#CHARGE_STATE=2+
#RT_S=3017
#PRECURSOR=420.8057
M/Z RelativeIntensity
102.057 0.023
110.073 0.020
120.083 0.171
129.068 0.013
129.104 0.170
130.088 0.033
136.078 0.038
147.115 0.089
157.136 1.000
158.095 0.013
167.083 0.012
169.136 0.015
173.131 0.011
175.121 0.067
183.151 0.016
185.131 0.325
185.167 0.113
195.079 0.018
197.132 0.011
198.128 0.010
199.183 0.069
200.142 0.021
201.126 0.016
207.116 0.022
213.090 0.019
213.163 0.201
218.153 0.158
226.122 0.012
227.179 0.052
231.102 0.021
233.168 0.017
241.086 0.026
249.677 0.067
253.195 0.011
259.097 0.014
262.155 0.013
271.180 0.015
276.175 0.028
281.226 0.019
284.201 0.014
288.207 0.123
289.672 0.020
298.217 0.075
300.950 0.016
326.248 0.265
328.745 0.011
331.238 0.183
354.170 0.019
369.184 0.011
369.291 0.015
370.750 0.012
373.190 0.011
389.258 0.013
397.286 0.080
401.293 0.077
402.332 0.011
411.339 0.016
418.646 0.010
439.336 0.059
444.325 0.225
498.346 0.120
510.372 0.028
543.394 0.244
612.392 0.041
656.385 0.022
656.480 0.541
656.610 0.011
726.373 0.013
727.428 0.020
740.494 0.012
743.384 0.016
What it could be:
#1 AIIVIIAK: very high, 99%
PTMs: none; Chemical formula: C41H77N9O9; Calculated mass: 839.5844 Da; Precursor error: +14.8 ppm; Share of listed intensity explained: 75%; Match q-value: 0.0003; Protein: Cell wall elongation regulator TseB-like domain-containing protein (CKN69_10400, A0A2R8A120); Position in protein: 75-82; Precursor neutral mass: 839.597 Da
Annotation: 157.136: a2; 656.480: y6; 185.131: b2; 326.248: int IIV; 543.394: y5; 444.325: y4; 213.163: int IV; 331.238: y3; 129.104: y1-H2O; 218.153: y2; 185.167: int IV-CO; 147.115: y1; 397.286: b4; 298.217: b3; 199.183: int II-CO; 439.336: int IIVI; 227.179: int II; 130.088: y1-NH3; 510.372: b5; 200.142: y2-H2O; 201.126: y2-NH3; 369.291: a4; 328.745: y6 2+
Likely co-fragmented peptide: EELFKNPLLR [z=3] - 175.121: y1; 259.097: b2; 288.207: y2; 401.293: y3; 498.346: y4; 612.392: y5; 740.494: y6

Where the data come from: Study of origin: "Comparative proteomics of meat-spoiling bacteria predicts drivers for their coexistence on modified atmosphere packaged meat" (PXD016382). Enzymatic digestion was performed using trypsin. How were the spectra acquired? On Q Exactive HF-X, using HCD.